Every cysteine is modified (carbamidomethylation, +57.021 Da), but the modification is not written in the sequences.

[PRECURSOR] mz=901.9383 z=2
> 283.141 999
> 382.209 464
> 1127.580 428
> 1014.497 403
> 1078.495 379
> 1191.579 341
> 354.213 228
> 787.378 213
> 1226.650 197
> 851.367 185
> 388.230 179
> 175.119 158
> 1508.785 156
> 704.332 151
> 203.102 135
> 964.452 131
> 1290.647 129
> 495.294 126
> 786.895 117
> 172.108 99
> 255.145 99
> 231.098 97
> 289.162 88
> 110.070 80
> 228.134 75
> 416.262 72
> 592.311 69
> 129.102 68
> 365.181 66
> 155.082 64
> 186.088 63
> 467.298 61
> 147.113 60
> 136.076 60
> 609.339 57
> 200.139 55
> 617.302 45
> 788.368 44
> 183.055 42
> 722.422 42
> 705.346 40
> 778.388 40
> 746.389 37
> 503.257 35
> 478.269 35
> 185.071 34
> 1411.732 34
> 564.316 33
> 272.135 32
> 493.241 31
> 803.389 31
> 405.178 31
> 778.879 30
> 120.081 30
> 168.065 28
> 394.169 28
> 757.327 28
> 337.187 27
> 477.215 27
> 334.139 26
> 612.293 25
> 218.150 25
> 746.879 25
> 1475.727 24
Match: TEPGQVINLM[+15.9949]SNDVNR 0.99
Modifications: oxidation on M10
Explained intensity: 71%
Backbone bonds with an ion: 13 of 15
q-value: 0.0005
Precursor neutral mass: 1801.862 Da
Residues the ladder does not order: T1-E2, G4-Q5
Identified fragments: 175.119 is y1, 203.102 is a2, 231.098 is b2, 272.135 is y2-17, 283.141 is PGQ internal, 289.162 is y2, 382.209 is PGQV internal, 388.230 is y3, 495.294 is PGQVI internal, 503.257 is y4, 609.339 is PGQVIN internal, 612.293 is b6, 617.302 is y5, 704.332 is y6, 778.388 is y14-17^2, 786.895 is y14^2, 851.367 is y7, 964.452 is y8, 1014.497 is y9-64, 1078.495 is y9, 1127.580 is y10-64, 1191.579 is y10, 1226.650 is y11-64, 1290.647 is y11, 1411.732 is y13-64, 1475.727 is y13, 1508.785 is y14-64

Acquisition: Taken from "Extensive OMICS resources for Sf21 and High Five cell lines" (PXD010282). The study's record names Spodoptera frugiperda and Trichoplusia ni. Recorded for this sample: strain: Sf21; material: cells; extract: tryptic peptides, high pH reversed-phase prefractionated; method: MaxQuant Andromeda peak list, HCD FTMS. Cleavage enzyme: trypsin. The peak lists were processed by MaxQuant, which moves fragments of known charge to their 1+ m/z.